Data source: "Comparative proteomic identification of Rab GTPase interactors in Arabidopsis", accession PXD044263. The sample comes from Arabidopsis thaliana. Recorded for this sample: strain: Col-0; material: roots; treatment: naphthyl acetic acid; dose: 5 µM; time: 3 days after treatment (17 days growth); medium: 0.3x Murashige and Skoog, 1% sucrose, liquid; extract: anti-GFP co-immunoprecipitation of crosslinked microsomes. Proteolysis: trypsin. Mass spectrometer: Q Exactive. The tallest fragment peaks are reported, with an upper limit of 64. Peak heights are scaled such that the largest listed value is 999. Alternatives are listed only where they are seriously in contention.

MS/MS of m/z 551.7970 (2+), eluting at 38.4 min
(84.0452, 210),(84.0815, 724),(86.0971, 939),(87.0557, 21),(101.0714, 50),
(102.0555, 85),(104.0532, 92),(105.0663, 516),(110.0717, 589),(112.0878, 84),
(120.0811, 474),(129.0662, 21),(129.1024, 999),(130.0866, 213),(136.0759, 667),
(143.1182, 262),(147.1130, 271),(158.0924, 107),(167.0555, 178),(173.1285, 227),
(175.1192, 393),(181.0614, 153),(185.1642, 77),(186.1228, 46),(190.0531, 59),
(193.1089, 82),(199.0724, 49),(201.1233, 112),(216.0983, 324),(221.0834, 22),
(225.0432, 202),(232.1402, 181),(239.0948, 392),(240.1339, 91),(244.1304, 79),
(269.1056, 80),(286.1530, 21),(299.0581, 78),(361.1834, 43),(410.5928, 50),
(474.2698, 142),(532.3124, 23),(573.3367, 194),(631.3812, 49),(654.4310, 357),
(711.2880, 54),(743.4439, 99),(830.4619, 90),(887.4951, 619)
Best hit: SQGSGLVLEGR
Estimated confidence: almost certain
Modifications: none | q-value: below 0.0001
What each peak is: [(84.0452, "immonium E-H2O"), (86.0971, "immonium L/I"), (101.0714, "immonium Q"), (102.0555, "immonium E"), (112.0878, "immonium R-NH3"), (158.0924, "y1-NH3+"), (175.1192, "y1+"), (199.0724, "b2-NH3+"), (216.0983, "b2+"), (232.1402, "y2+"), (361.1834, "y3+"), (474.2698, "y4+"), (573.3367, "y5+"), (743.4439, "y7+"), (887.4951, "y9+")]